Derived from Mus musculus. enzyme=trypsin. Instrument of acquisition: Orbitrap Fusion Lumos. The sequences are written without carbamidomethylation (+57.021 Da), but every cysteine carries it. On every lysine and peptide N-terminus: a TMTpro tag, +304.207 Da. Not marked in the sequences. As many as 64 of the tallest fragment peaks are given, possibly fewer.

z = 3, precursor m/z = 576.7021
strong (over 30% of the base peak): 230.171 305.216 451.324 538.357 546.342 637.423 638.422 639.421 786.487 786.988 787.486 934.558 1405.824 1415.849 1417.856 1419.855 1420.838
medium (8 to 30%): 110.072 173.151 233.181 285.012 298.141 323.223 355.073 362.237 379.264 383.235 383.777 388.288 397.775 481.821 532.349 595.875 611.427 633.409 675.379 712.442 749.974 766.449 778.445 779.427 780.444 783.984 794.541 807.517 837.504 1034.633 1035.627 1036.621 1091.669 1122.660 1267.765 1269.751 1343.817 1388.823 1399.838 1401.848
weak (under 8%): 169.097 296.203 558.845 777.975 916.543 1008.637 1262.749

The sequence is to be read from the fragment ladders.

The 3+ precursor at m/z 576.7021 corresponds to a neutral mass of 1727.084 Da.

y ions in order from the C-terminus, measured from water plus a proton (19.018):
y1 451.324: +432.306 = K(+304.21)
y2 538.357: +87.033 = S
y3 637.423: +99.066 = V
y5 837.504: +200.081 = possibly A + E
y6 934.558: +97.054 = P
Gap between the last y ion and the whole peptide (MH+): 793.53 = possibly G + K(+304.21), after taking off the terminal +304.21

b ions read from the N-terminal end; the starting point is a proton (1.007):
b1 362.237: +361.230 = G with the terminal +304.21
b2 794.541: +432.304 = K(+304.21)
b 1091.669: +297.128 = a gap, left open
Step from the final b ion to the whole peptide (MH+ - H2O): 618.41 = a gap, left open

That gives GKP{200.081}VSK; these steps do not settle the rest.

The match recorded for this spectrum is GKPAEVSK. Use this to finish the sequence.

AE accounts for the 200.081 gap (calc. 200.080).
The whole peptide comes to 1727.076 Da, against 1727.084 measured.

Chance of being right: 0.99
Annotated peaks: y1+ = 451.32 | y2+ = 538.36 | y3+ = 637.42 | y5+ = 837.50 | y6+ = 934.56 | b1+ = 362.24 | b2+ = 794.54 | b2++ = 397.78 | b4++ = 481.82 | b5+ = 1091.67 | b5++ = 546.34 | b6++ = 595.88 | y6-H2O+ = 916.54 | internal PAE = 298.14 | whole tag = 305.22